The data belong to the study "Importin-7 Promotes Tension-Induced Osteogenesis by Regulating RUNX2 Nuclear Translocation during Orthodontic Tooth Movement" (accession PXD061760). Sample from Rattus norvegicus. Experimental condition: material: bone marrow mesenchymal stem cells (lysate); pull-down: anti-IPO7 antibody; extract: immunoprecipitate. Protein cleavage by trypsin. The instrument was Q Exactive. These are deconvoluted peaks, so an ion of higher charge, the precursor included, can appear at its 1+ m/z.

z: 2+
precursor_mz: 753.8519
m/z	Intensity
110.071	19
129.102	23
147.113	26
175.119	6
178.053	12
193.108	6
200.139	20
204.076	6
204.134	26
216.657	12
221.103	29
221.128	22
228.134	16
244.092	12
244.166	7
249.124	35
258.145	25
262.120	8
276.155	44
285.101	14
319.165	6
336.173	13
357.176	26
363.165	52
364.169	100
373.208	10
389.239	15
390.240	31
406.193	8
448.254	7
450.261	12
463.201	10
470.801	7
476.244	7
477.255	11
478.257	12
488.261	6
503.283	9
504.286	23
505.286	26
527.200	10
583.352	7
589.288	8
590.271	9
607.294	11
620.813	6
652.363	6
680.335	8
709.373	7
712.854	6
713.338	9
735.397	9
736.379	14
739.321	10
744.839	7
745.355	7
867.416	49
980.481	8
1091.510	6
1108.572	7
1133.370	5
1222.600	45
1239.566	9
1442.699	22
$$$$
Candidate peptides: no peptide assigned
Measured neutral mass: 1505.689 Da